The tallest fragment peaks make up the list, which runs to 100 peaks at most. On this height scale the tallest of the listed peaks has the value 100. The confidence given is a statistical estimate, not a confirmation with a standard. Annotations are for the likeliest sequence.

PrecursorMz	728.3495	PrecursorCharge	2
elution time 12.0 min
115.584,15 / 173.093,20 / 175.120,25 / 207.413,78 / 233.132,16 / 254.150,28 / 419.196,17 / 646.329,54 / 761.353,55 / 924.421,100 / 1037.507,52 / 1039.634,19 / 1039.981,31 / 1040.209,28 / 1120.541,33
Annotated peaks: y1+ +R (175.120), y5+ (646.329), y6+ +D (761.353), y7+ +Y (924.421), y8+ +L (1037.507), b2+ +AT (173.093), b4+ +VM[Oxidation] (419.196), y9-CH4SO+ (1120.541), b3-H2O+ (254.150)
Suggested sequence: ATVM[Oxidation]LYDDGNK[Carbamidomethyl]R
Chance of being right: 45%
Competing matches: ATVM[Oxidation]LYDD[Carbamidomethyl]GNKR (prob. 30%); another sequence or form (prob. 25%)
Precursor neutral mass: 1454.684 Da

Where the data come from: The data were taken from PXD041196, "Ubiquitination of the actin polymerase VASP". The sample was obtained from Homo sapiens. Myc-VASP immunoprecipitated from HEK293 cells, SDS-PAGE band excised, reduced, alkylated, in-gel digested with ArgC or trypsin, C18 desalted; Easy nLC 1200 with PepMap C18, 45 min gradient, Q Exactive HF DDA top15 HCD. Experimental condition: strain: HEK293; material: immunoprecipitated Myc-VASP gel band; genotype: overexpression of Myc-tagged human VASP; treatment: MG-132; dose: 10 µM; time: 1 h; extract: Myc immunoprecipitation. Digestion protease: trypsin. Setup: Q Exactive HF, HCD.